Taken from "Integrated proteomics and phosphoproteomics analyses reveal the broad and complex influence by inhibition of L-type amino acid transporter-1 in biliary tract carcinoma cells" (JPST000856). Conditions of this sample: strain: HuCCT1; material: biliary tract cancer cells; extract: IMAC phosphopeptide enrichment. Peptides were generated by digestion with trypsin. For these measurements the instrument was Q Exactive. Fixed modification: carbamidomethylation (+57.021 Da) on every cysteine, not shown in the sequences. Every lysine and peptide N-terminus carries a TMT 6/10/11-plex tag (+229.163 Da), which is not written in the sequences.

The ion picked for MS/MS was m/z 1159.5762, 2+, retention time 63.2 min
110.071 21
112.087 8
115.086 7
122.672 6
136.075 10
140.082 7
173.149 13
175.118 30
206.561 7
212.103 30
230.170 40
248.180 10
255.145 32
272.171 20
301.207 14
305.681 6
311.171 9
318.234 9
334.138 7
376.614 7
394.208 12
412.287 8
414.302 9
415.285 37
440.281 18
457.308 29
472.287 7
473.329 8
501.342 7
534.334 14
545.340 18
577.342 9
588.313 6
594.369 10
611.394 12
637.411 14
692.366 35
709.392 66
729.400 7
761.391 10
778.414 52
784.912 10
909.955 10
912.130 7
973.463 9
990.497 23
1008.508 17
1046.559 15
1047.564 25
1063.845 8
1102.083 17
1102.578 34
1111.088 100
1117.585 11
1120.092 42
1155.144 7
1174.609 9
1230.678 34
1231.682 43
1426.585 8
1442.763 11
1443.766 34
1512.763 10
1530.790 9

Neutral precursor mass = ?
2317.138 Da, found by subtracting 1.00728 from the m/z and multiplying the difference by 2.

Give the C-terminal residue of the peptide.
Residue: arginine (R).

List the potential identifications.
ARHDS(+79.97)PDLAPNVTYSLPR (99%)

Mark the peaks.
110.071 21 imm(H)
112.087 8 imm(R-NH3)
115.086 7 ?
122.672 6 ?
136.075 10 imm(Y)
140.082 7 ?
173.149 13 ?
175.118 30 y(1)
206.561 7 ?
212.103 30 ?
230.170 40 whole tag
248.180 10 ?
255.145 32 y(2)-NH3
272.171 20 y(2)
301.207 14 b(1)
305.681 6 ?
311.171 9 PNV internal
318.234 9 ?
334.138 7 ?
376.614 7 ?
394.208 12 ?
412.287 8 ?
414.302 9 ?
415.285 37 ?
440.281 18 b(2)-NH3
457.308 29 b(2)
472.287 7 y(4)
473.329 8 ?
501.342 7 ?
534.334 14 ?
545.340 18 ?
577.342 9 b(3)-NH3
588.313 6 ?
594.369 10 b(3)
611.394 12 ?
637.411 14 ?
692.366 35 b(4)-NH3
709.392 66 b(4)
729.400 7 ?
761.391 10 ?
778.414 52 b(5)-H3PO4
784.912 10 ?
909.955 10 ?
912.130 7 ?
973.463 9 ?
990.497 23 b(7)-H3PO4
1008.508 17 ?
1046.559 15 y(9)
1047.564 25 ?
1063.845 8 ?
1102.083 17 ?
1102.578 34 ?
1111.088 100 ?
1117.585 11 ?
1120.092 42 ?
1155.144 7 ?
1174.609 9 b(9)-H3PO4
1230.678 34 y(11)
1231.682 43 y(11) 13C
1426.585 8 ?
1442.763 11 y(13)
1443.766 34 ?
1512.763 10 ?
1530.790 9 ?

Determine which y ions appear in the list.
y1, y2, y4, y9, y11 and y13.

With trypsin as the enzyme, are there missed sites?
1 in total, after R2.

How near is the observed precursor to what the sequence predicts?
Theoretical m/z 1159.5782; mass error -1.7 ppm.